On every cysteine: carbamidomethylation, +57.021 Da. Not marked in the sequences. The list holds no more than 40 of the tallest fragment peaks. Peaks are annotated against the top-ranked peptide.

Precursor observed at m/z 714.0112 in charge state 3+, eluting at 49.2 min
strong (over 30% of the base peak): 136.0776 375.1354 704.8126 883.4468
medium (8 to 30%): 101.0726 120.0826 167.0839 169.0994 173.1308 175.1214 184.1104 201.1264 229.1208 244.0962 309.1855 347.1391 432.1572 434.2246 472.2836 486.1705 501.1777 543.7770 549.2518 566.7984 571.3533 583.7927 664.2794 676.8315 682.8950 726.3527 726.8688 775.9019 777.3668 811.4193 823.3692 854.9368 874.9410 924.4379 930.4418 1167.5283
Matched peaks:
101.0726,Q immonium
136.0776,Y immonium
347.1391,a4
375.1354,b4
432.1572,b5
501.1777,b6-18
676.8315,y11^2+
775.9019,y13^2+
811.4193,y14^2+
823.3692,y6
854.9368,y15^2+
874.9410,y16-17^2+
883.4468,y16^2+
Sequence: GN[Ammonia-loss]GYGSAVVTSLVEHCHNQK
Certainty: unlikely
Measured neutral mass: 2139.012 Da

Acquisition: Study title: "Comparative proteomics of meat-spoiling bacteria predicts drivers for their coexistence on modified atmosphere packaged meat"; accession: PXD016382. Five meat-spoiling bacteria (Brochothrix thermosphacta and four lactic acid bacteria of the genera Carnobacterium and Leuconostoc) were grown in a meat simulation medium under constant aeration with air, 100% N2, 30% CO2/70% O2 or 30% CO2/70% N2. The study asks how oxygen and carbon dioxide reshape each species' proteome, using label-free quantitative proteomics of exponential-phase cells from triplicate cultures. Conditions of this sample: material: bacterial cells; medium: meat simulation medium; time: exponential growth phase. Protease: trypsin. Instrument: Q Exactive HF-X (fragmentation by HCD).